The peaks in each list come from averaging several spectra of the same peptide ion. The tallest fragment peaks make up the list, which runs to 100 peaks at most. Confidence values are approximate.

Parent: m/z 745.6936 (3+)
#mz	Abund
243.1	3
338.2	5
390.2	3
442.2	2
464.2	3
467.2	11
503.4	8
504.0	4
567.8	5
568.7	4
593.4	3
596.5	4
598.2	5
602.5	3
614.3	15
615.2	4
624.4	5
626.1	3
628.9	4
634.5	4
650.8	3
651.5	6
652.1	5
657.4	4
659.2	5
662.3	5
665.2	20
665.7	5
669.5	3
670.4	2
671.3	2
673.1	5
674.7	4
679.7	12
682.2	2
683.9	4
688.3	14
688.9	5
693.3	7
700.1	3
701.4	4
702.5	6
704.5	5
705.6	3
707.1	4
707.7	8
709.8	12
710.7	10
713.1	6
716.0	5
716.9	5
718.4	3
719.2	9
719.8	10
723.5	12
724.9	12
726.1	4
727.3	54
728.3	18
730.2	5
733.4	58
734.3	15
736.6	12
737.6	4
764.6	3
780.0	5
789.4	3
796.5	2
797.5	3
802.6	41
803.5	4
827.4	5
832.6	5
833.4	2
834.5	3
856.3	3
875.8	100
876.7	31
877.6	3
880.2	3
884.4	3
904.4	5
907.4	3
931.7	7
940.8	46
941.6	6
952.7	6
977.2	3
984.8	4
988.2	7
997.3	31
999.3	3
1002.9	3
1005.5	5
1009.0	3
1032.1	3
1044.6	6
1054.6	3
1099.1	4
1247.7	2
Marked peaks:
  390.2 y3
  1005.5 y8
  503.4 y8^2
  1247.7 y10
  688.3 y11^2
  802.6 y13^2
  875.8 y14^2
  940.8 y15^2
  997.3 y16^2
  665.2 y16^3
  243.1 b2
  467.2 b4-18
  614.3 b5-18
  727.3 b6-18
  679.7 y11-18^2 or y11-17^2
  615.2 b5-18 isotope
  728.3 b6-18 isotope
Putative IDs:
1. ELLEFLDQLENDEEKNEK (confidence 99%)
Molecular formula: C96H151N23O38 | Protein match: Maintenance of telomere capping protein 1 (SPCC1322.09, O94548) | Order not fixed by the main ion series: E1-L2, L6-D7, L9-E10, N11-K15, N16-K18

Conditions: The origin of the sample is Schizosaccharomyces pombe. Tandem mass spectra were obtained by CID. Fragment masses are of low resolution, good to about 0.5 m/z.